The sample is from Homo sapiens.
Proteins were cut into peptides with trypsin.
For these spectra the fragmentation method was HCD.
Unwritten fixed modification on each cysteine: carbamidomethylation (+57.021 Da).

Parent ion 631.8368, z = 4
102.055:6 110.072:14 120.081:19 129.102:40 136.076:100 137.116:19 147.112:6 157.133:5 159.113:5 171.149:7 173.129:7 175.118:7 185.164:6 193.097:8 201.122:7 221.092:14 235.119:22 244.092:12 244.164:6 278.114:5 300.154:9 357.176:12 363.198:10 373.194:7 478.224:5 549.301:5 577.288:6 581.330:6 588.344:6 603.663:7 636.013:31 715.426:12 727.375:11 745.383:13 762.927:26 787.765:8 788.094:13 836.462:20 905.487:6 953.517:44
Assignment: YGGELVPHFPARVKVEPAVDTSR
Confidence: 99%
Mods: none
Elemental formula: C114H178N32O33
Calculated mass: 2523.3234 Da
Matched intensity: 75%
Backbone bonds with an ion: 12 of 22
Protein match: Filamin-B (FLNB, O75369)
Residues the ladder does not order: E4-V6, P10-E16, P17-A18, T21-S22
Ion assignments: y1 (175.118), y3 (363.198), y4 (478.224), y5 (577.288), y7 (745.383), y7++ (373.194), y14++ (762.927), y15++ (836.462), y16+++ (603.663), y17++ (953.517), y17+++ (636.013), y22+++ (787.765), b2 (221.092), b3 (278.114), y7-H2O (727.375), a2 (193.097), internal PH (235.119), internal GGE (244.092), internal GEL (300.154), internal GGEL (357.176), Imm-E (102.055), Imm-H (110.072), Imm-F (120.081), Imm-Y (136.076), y22+++ 13C (788.094)